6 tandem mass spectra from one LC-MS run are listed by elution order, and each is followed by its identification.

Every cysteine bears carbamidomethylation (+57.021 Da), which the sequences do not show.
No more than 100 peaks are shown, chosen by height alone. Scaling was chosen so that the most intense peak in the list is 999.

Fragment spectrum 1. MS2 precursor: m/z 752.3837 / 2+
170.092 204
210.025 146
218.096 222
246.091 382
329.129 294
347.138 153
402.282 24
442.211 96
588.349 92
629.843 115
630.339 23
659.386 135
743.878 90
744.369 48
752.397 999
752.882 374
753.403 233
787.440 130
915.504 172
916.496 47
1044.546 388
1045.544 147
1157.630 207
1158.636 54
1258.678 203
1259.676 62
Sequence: NMTIEQQAGEVRK (99%)
Protein's organism: Pseudomonas putida
Order not shown by the fragments: N1-M2, G9-E10, V11-K13
Peak annotations: 218.096 [a(2)] | 246.091 [b(2)] | 329.129 [b(3)-H2O] | 347.138 [b(3)] | 402.282 [y(3)] | 442.211 [b(4)-H2O] | 588.349 [y(5)] | 629.843 [y(11)(2+)] | 630.339 [y(11)(2+) M+1] | 659.386 [y(6)] | 743.878 [prec-NH3(2+)] | 787.440 [y(7)] | 915.504 [y(8)] | 1044.546 [y(9)] | 1045.544 [y(9) M+1] | 1157.630 [y(10)] | 1158.636 [y(10) M+1] | 1258.678 [y(11)] | 1259.676 [y(11) M+1]

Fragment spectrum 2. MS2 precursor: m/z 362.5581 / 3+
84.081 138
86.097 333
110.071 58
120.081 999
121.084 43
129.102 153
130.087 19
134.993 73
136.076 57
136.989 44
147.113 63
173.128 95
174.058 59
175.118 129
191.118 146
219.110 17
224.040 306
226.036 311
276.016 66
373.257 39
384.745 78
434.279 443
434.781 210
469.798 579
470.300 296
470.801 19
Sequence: FAVLRGPVAR (90%)
Protein's organism: Pseudomonas putida
Order not shown by the fragments: L4-A9
Peak annotations: 86.097 [immonium L/I] | 120.081 [immonium F] | 121.084 [immonium F M+1] | 175.118 [y(1)] | 191.118 [a(2)] | 219.110 [b(2)] | 384.745 [y(7)(2+)] | 434.279 [y(8)(2+)] | 434.781 [y(8)(2+) M+1] | 469.798 [y(9)(2+)] | 470.300 [y(9)(2+) M+1] | 470.801 [y(9)(2+) M+2]

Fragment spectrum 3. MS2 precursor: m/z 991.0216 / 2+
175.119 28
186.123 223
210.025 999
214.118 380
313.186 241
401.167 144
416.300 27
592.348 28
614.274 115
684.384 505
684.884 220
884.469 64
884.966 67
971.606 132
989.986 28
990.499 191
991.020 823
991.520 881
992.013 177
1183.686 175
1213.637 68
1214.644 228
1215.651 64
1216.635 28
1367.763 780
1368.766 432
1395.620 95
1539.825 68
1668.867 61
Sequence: NVVEGDPSPDGQGTLVIKR (90%)
Protein's organism: Pseudomonas putida
Order not shown by the fragments: N1-V2, G5-D6, P7-S8, P9-D10, G11-V16, I17-K18
Peak annotations: 175.119 [y(1)] | 186.123 [a(2)] | 214.118 [b(2)] | 313.186 [b(3)] | 401.167 [int(VEGD)] | 416.300 [y(3)] | 592.348 [y(11)(2+)] | 614.274 [b(6)] | 684.384 [y(13)(2+)] | 684.884 [y(13)(2+) M+1] | 884.469 [y(17)(2+)] | 884.966 [y(17)(2+) M+1] | 971.606 [y(9)] | 991.020 [prec(2+)] | 991.520 [prec(2+) M+1] | 992.013 [prec(2+) M+2] | 1183.686 [y(11)] | 1367.763 [y(13)] | 1368.766 [y(13) M+1] | 1539.825 [y(15)] | 1668.867 [y(16)]

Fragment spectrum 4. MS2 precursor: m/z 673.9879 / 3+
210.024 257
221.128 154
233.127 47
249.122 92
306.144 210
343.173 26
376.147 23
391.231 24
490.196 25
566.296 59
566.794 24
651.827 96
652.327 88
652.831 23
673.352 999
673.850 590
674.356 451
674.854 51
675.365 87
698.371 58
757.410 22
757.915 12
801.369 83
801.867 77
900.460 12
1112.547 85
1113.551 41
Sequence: TFGIPYDNPDTTPAHAFR (90%)
Protein's organism: Pseudomonas putida
Order not shown by the fragments: T1-F2, P5-N8, P9-D10, P13-R18
Peak annotations: 221.128 [a(2)] | 249.122 [b(2)] | 306.144 [b(3)] | 376.147 [int(PYD)] | 490.196 [int(PYDN)] | 698.371 [y(6)] | 801.369 [y(14)(2+)] | 801.867 [y(14)(2+) M+1] | 900.460 [y(8)] | 1112.547 [y(10)] | 1113.551 [y(10) M+1]

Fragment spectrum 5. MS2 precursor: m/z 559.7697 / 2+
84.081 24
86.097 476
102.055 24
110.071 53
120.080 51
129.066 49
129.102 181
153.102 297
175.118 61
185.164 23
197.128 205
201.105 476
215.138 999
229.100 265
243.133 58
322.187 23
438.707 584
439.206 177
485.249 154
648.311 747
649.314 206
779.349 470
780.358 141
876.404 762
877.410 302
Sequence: EIPMYYFR (99%)
Protein's organism: Pseudomonas putida
Order not shown by the fragments: E1-I2
Peak annotations: 86.097 [immonium L/I] | 102.055 [a(1)] | 120.080 [immonium F] | 175.118 [y(1)] | 201.105 [int(PM-CO)] | 215.138 [a(2)] | 229.100 [int(PM)] | 243.133 [b(2)] | 322.187 [y(2)] | 438.707 [y(6)(2+)] | 439.206 [y(6)(2+) M+1] | 485.249 [y(3)] | 648.311 [y(4)] | 649.314 [y(4) M+1] | 779.349 [y(5)] | 780.358 [y(5) M+1] | 876.404 [y(6)] | 877.410 [y(6) M+1]

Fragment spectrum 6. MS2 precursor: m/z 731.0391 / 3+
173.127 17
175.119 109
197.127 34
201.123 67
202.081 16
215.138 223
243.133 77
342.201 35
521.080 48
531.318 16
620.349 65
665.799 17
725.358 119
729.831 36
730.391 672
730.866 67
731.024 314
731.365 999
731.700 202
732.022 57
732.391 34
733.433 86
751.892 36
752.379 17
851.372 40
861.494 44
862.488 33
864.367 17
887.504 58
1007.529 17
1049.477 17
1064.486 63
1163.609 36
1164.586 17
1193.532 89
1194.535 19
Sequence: NIRSDYDSLEHQLALFNR (90%)
Protein's organism: Pseudomonas putida
Order not shown by the fragments: N1-D7, S8-L9, A14-N17
Peak annotations: 173.127 [int(SL-CO)] | 175.119 [y(1)] | 201.123 [int(SL)] | 215.138 [int(LE-CO)] | 243.133 [int(LE)] | 620.349 [y(5)] | 665.799 [b(11)(2+)] | 725.358 [prec-NH3(3+)] | 733.433 [y(6)] | 861.494 [y(7)] | 864.367 [b(7)] | 1064.486 [b(9)] | 1193.532 [b(10)] | 1194.535 [b(10) M+1]

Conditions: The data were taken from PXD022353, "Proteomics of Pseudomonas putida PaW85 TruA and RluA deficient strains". Derived from Pseudomonas putida KT2440. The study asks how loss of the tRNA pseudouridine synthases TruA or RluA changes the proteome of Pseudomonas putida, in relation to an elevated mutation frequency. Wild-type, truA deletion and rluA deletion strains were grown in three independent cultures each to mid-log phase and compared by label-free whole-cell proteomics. Recorded for this sample: strain: PaW85 (KT2440 isogenic); material: whole cells; genotype: rluA deletion; medium: M9 glucose + casamino acids; time: mid-log phase. enzyme=trypsin. The mass spectrometer was LTQ Orbitrap XL.